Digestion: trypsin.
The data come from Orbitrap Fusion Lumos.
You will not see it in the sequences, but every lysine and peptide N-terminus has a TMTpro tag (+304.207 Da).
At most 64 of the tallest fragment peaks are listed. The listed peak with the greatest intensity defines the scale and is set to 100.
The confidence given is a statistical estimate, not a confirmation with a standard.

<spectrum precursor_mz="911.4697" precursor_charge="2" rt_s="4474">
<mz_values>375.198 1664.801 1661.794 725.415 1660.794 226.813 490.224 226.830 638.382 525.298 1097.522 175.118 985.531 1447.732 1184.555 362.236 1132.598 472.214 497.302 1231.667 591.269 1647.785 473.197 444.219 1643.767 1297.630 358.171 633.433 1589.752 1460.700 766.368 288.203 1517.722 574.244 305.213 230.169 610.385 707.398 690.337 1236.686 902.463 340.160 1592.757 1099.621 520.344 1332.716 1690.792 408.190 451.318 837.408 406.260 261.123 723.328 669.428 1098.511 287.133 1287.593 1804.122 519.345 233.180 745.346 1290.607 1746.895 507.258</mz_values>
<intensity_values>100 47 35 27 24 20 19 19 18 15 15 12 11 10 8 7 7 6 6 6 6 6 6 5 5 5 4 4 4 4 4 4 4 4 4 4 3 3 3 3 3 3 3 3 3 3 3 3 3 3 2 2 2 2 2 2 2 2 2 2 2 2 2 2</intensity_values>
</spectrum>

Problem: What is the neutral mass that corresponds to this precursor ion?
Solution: Multiplying (m/z − 1.00728) by 2 gives a neutral mass of 1820.925 Da.

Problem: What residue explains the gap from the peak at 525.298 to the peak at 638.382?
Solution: The residue matching the gap of 113.084 is leucine or isoleucine (L/I), residue mass 113.084.

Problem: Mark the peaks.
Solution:
* 375.198 = y3
* 725.415 = b4
* 490.224 = y4
* 638.382 = b3
* 525.298 = b2
* 1097.522 = y9
* 175.118 = y1
* 985.531 = b6
* 1447.732 = b10
* 1184.555 = y10
* 362.236 = b1
* 1132.598 = b7
* 472.214 = y4-H2O
* 497.302 = a2
* 1231.667 = b8
* 591.269 = y5
* 473.197 = y4-NH3
* 1297.630 = y11
* 358.171 = y3-NH3
* 1460.700 = y12
* 574.244 = y5-NH3
* 305.213 = tag ion
* 610.385 = a3
* 707.398 = b4-H2O
* 690.337 = y6
* 902.463 = precursor-H2O^2
* 1332.716 = b9
* 408.190 = internal PYF
* 837.408 = y7
* 261.123 = internal PY
* 723.328 = internal PYFVTN(deam)
* 287.133 = y2-NH3
* 507.258 = internal PYFV

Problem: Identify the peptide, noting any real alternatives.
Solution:
1. GYLSPYFVTN(deam)AER (confidence 99%)

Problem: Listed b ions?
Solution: b1, b2, b3, b4, b6, b7, b8, b9 and b10.

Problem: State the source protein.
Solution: Chaperonin GroEL (groEL, Q6MRI1), residues 197 to 209.

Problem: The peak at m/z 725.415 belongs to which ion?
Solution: m/z 725.415 corresponds to b4, i.e. the first 4 residues (GYLS), charge 1+.